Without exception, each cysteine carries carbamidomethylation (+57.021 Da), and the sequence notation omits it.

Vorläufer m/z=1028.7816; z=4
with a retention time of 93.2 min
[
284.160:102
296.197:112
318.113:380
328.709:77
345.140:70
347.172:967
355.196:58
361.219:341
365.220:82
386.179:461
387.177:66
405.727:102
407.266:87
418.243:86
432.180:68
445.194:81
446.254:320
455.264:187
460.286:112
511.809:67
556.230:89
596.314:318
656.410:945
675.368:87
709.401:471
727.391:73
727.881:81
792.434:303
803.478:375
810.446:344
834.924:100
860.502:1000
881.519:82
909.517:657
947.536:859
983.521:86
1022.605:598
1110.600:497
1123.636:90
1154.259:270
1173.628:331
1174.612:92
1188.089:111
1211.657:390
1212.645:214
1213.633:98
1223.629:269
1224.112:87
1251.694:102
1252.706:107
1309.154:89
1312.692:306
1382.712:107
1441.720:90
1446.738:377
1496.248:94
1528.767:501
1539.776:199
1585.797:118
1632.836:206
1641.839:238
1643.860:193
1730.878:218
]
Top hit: RNDPLLTVLTQDSMTVEDVETIISETTYSGFPVVVSR (confident, 99%)
Modifications: none | Molecular formula: C179H291N45O63S | Calculated monoisotopic mass: 4111.0671 Da | Share of listed intensity explained: 67% | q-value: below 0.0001 | Protein's organism: Mus musculus | Measured neutral mass: 4111.097 Da
Peak assignments: 361.219 y3; 460.286 y4; 656.410 y6; 328.709 y6^2+; 803.478 y7; 860.502 y8; 947.536 y9; 1110.600 y10; 1211.657 y11; 1312.692 y12; 1441.720 y13; 1528.767 y14; 1641.839 y15; 386.179 b3; 596.314 b5; 709.401 b6; 355.196 b6^2+; 810.446 b7; 405.727 b7^2+; 909.517 b8; 455.264 b8^2+; 1022.605 b9; 511.809 b9^2+; 1123.636 b10; 1251.694 b11; 727.391 b13^2+; 792.434 b7-H2O; 446.254 b8-H2O^2+; 675.368 b12-NH3^2+; 834.924 b15-NH3^2+; 881.519 a8; 296.197 int. PVV; 345.140 int. TQD; 445.194 int. TVED; 1252.706 b11 M+1

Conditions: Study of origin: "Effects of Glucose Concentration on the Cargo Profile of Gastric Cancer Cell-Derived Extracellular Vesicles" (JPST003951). The sample originates from Mus musculus. Enzymatic digestion was performed using trypsin. Data were collected on Q Exactive.